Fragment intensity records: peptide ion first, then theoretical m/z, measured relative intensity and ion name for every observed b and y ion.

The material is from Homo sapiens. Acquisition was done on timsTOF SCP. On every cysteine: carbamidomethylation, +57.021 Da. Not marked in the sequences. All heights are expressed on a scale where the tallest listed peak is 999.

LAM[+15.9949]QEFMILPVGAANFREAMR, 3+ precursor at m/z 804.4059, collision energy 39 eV
460.222 454 <b4>
589.265 531 <b5>
659.838 510 <y12++>
716.380 699 <y13++>
772.922 426 <y14++>
838.442 475 <y15++>
911.976 601 <y16++>
976.498 747 <y17++>
994.489 699 <y8>
1040.527 999 <y18++>

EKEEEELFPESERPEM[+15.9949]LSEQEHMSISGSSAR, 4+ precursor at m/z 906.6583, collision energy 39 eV
387.187 999 <b3>
764.390 430 <y8>
774.315 598 <b6>
895.430 458 <y9>
1260.563 345 <b10>

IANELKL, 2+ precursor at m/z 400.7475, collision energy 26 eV
260.197 253 <y2>
299.171 636 <b3>
373.281 344 <y3>
428.214 999 <b4>
502.324 636 <y4>
541.298 305 <b5>
616.366 590 <y5>
687.404 928 <y6>

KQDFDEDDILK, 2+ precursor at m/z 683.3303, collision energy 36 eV
257.161 521 <b2>
260.197 610 <y2>
372.188 588 <b3>
373.281 264 <y3>
488.308 999 <y4>
519.256 654 <b4>
603.335 654 <y5>
634.283 492 <b5>
732.377 896 <y6>
763.326 463 <b6>
847.404 948 <y7>
878.353 448 <b7>
993.380 235 <b8>
994.473 514 <y8>
1106.464 353 <b9>
1109.500 654 <y9>
1237.558 485 <y10>

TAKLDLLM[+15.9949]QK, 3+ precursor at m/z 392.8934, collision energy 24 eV
268.149 677 <y4++>
414.271 999 <b4>
422.207 881 <y3>
502.794 795 <y8++>
529.298 527 <b5>
642.382 952 <b6>
763.402 378 <y6>
876.486 700 <y7>

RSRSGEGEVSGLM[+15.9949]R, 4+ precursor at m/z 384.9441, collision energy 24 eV
337.172 999 <b6++>
365.683 560 <b7++>
430.204 609 <b8++>
435.238 487 <y3>
492.260 384 <y4>
497.237 597 <y9++>
551.765 542 <b11++>
579.292 140 <y5>
859.402 219 <b8>

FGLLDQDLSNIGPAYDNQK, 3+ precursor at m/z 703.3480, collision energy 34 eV
318.181 619 <b3>
389.214 955 <y3>
418.201 847 <y7++>
431.265 430 <b4>
446.712 980 <y8++>
503.254 771 <y9++>
504.241 316 <y4>
667.305 999 <y5>
674.351 424 <b6>
738.342 948 <y6>
789.378 114 <b7>
835.394 443 <y7>
892.416 866 <y8>
902.462 272 <b8>
989.494 398 <b9>
1103.537 658 <b10>

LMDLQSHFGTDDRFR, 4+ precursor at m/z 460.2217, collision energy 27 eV
239.648 693 <y3++>
297.161 868 <y4++>
354.675 611 <y5++>
413.200 710 <b7++>
433.709 732 <y7++>
478.288 742 <y3>
507.244 999 <y8++>
575.773 650 <y9++>
593.315 349 <y4>
619.289 699 <y10++>
683.318 431 <y11++>
739.860 497 <y12++>
797.374 655 <y13++>

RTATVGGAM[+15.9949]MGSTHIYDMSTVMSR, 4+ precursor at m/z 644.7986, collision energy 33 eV
322.180 148 <b7++>
430.241 784 <b4>
492.260 704 <y4>
529.309 537 <b5>
593.308 617 <y5>
720.834 335 <y12++>
764.350 483 <y13++>
811.380 449 <y7>
858.381 677 <y15++>
926.407 442 <y8>
931.899 999 <y16++>
1089.470 382 <y9>

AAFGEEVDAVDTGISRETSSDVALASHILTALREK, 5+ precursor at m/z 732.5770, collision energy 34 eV
432.257 515 <y3>
476.214 339 <b5>
540.830 654 <y9++>
545.341 448 <y4>
584.346 533 <y10++>
605.257 533 <b6>
619.864 793 <y11++>
676.406 599 <y12++>
704.325 612 <b7>
711.925 394 <y13++>
717.425 206 <y6>
761.459 623 <y14++>
818.973 357 <y15++>
819.352 351 <b8>
830.509 418 <y7>
890.389 999 <b9>
943.594 684 <y8>
989.457 490 <b10>
1069.480 54 <b21++>
1080.652 224 <y9>

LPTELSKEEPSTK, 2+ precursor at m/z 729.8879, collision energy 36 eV
335.193 543 <y3>
432.245 999 <y4>
441.234 912 <b4>
561.288 97 <y5>
690.330 699 <y6>
818.425 369 <y7>
898.488 543 <b8>
905.457 378 <y8>
1018.542 553 <y9>
1147.584 320 <y10>

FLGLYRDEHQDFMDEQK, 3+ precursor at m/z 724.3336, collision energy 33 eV
318.181 999 <b3>
404.214 809 <y3>
431.265 636 <b4>
519.241 595 <y4>
566.283 809 <b9++>
589.251 660 <y9++>
630.312 149 <b10++>
653.772 793 <y10++>
797.350 759 <y6>
865.457 198 <b7>
912.377 793 <y7>
927.410 173 <y14++>
948.915 479 <b15++>
955.921 619 <y15++>
1040.435 322 <y8>

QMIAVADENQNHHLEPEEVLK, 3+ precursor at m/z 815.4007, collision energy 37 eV
260.106 441 <b2>
373.190 530 <b3>
444.228 279 <b4>
488.308 553 <y4>
543.296 575 <b5>
614.333 357 <b6>
672.849 664 <y11++>
714.403 307 <y6>
729.360 223 <b7>
793.900 709 <y13++>
843.446 246 <y7>
858.421 435 <y14++>
914.426 56 <b16++>
951.453 999 <y16++>
1000.987 536 <y17++>
1036.506 569 <y18++>
1093.048 619 <y19++>
1093.589 273 <y9>

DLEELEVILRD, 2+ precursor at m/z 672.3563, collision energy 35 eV
358.161 519 <b3>
403.230 999 <y3>
516.314 605 <y4>
615.382 789 <y5>
744.425 164 <y6>
857.509 283 <y7>
986.552 322 <y8>
1115.594 427 <y9>